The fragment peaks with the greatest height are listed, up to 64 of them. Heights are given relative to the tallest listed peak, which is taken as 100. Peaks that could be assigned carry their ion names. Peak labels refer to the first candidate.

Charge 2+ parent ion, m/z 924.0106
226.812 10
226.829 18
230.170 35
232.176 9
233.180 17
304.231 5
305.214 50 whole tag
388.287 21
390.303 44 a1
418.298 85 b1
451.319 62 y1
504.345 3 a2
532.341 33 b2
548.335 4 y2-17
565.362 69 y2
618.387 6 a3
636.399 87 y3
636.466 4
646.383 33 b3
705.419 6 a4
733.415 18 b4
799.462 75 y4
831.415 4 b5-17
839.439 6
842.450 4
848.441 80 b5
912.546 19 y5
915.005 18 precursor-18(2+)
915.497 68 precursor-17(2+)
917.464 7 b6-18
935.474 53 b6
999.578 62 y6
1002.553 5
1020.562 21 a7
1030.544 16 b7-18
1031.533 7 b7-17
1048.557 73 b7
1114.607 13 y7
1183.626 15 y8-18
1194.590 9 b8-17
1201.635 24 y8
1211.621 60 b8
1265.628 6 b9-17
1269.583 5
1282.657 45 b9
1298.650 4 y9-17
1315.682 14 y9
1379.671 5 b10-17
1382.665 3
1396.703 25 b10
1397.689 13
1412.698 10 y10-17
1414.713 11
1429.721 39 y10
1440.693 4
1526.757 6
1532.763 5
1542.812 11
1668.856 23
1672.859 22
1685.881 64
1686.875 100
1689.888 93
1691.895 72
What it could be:
1. [TMTpro]-INNSDSLYANK[TMTpro], secure
Mods: a TMTpro tag on the N-terminus and a TMTpro tag on K11
Elemental formula: C68[13C]14H133N17[15N]4O26
Calculated mass: 1846.0082 Da
Mass error: -0.8 ppm
Bonds covered: 10 of 10
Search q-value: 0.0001
From protein: fructose-bisphosphate aldolase (fba, Q6MKP8)
Residues: 103-113
Species: Bdellovibrio bacteriovorus
Precursor neutral mass: 1846.007 Da
Order not fixed by the main ion series: none

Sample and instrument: Origin (species): Bdellovibrio bacteriovorus HD100. The sample: strain: HD100 and K-12 MG1655; material: cell pellet; genotype: wild type; medium: Ca/HEPES buffer. Peptides were generated by digestion with trypsin. The instrument in this experiment was Orbitrap Fusion Lumos.